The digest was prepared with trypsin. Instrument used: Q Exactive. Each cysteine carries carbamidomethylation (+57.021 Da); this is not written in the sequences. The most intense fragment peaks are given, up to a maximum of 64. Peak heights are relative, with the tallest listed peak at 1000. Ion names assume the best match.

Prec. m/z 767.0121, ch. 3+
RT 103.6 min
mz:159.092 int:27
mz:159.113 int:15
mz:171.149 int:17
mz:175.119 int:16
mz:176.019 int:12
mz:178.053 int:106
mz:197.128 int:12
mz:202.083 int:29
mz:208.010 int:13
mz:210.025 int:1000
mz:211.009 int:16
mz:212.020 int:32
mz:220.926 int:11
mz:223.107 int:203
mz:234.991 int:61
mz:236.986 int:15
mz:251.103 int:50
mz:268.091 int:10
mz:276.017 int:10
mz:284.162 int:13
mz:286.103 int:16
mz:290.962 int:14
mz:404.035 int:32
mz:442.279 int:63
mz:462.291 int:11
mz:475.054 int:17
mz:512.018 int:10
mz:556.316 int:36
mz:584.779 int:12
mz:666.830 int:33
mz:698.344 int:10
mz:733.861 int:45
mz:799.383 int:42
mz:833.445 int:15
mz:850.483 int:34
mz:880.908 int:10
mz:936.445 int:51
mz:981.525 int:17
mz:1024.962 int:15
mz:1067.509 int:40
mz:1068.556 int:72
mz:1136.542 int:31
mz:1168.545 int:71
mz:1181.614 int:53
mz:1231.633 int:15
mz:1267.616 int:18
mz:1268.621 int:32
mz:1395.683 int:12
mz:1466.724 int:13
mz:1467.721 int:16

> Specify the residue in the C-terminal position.
Arginine, R.

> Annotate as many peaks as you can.
175.119 is y1, 442.279 is y4, 556.316 is y5, 1067.509 is y9, 1168.545 is y10, 584.779 is y10^2, 1267.616 is y11, 1395.683 is y12, 698.344 is y12^2, 1466.724 is y13, 733.861 is y13^2, 799.383 is y14^2, 880.908 is y15^2, 1024.962 is y18^2, 251.103 is b2, 223.107 is a2, 1467.721 is y13 13C

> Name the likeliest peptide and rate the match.
SYSSNYMAQVTMENHNPLGR
How sure: 0.99